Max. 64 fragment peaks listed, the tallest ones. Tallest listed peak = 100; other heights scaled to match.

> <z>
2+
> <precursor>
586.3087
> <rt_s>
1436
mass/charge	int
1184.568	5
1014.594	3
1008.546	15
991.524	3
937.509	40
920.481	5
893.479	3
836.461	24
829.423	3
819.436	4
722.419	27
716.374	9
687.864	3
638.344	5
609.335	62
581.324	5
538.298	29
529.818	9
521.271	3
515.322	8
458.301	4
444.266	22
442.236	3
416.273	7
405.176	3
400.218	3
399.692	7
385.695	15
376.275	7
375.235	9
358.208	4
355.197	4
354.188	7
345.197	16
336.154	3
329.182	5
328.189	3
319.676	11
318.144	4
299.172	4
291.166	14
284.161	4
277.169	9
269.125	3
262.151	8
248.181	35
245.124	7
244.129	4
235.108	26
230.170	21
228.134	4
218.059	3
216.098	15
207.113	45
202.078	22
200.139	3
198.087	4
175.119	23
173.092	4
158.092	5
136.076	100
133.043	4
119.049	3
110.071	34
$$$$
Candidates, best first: {"YATNLAYLSR": 0.99}
Molecular formula: C53H82N14O16; Calculated mass: 1170.6033 Da; Precursor error: -0.4 ppm; Matched intensity: 61%
Peak labels: y1 175.119, y2 262.151, y3 375.235, y4 538.298, y5 609.335, y6 722.419, y7 836.461, y8 937.509, y9 1008.546, b2 235.108, b3 336.154, y1-NH3 158.092, y2-NH3 245.124, y3-NH3 358.208, y4-NH3 521.271, y7-NH3 819.436, y8-NH3 920.481, y9-NH3 991.524, b3-H2O 318.144, a2 207.113, AT internal 173.092, TN-H2O internal 198.087, NL-CO internal 200.139, TN internal 216.098, NL internal 228.134, NLA internal 299.172, TNL internal 329.182, ATNL internal 400.218, imm(Y) 136.076

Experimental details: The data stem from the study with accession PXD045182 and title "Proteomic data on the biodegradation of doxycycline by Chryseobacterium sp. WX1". Origin (species): Chryseobacterium sp. P567. Conditions of this sample: strain: WX1; material: cells; time: 24 h; medium: doxycycline degradation medium. Protein cleavage by trypsin. Setup: Orbitrap Exploris 480, HCD.